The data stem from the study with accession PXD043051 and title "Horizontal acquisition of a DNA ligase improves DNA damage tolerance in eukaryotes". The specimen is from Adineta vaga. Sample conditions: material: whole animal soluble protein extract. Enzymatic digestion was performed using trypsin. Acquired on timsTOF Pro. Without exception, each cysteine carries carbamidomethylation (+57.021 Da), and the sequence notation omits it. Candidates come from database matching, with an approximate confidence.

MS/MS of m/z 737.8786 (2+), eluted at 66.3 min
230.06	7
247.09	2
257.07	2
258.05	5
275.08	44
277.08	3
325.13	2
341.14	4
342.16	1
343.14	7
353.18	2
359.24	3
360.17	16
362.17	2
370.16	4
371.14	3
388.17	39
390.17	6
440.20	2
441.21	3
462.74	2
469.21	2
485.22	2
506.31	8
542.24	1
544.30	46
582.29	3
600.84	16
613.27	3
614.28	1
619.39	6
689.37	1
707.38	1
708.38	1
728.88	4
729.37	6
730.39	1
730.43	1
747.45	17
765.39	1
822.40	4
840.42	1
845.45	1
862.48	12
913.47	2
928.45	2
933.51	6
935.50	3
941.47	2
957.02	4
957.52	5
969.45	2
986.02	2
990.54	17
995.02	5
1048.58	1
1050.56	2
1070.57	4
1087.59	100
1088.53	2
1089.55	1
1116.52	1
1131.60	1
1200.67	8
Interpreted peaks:
y3 +LAR: 359.24
y4 +F: 506.31
y5 +L: 619.39
y6 +Q: 747.45
y7 +D: 862.48
y8 +A: 933.51
y9 +G: 990.54
y10 +P: 1087.59
y10++: 544.30
y11 +L: 1200.67
y11++: 600.84
b2 +CN: 275.08
b3 +L: 388.17
b4 +P: 485.22
b5 +G: 542.24
b6 +A: 613.27
b9 +DQL: 969.45
b10 +F: 1116.52
y6-NH3: 730.43
y7-NH3: 845.45
y10-NH3: 1070.57
b2-H2O: 257.07
b2-NH3: 258.05
b3-H2O: 370.16
b3-NH3: 371.14
a2: 247.09
a3: 360.17
a10: 1088.53
p-H2O++: 728.88
p-NH3++: 729.37
internal-PGAD: 341.14
internal-PGADQ: 469.21
internal-PGADQL: 582.29
Proposed sequence: CNLPGADQLFLAR
Conf.: secure, 99%
Other possibilities: n/a
PTMs: only the fixed ones
Chemical formula: C64H103N19O19S
Calculated mass: 1473.7398 Da
Error: +1.9 ppm
Cleavages seen: 9 of 12
Precursor neutral mass: 1473.743 Da
Order not shown by the fragments: C1-N2, L11-R13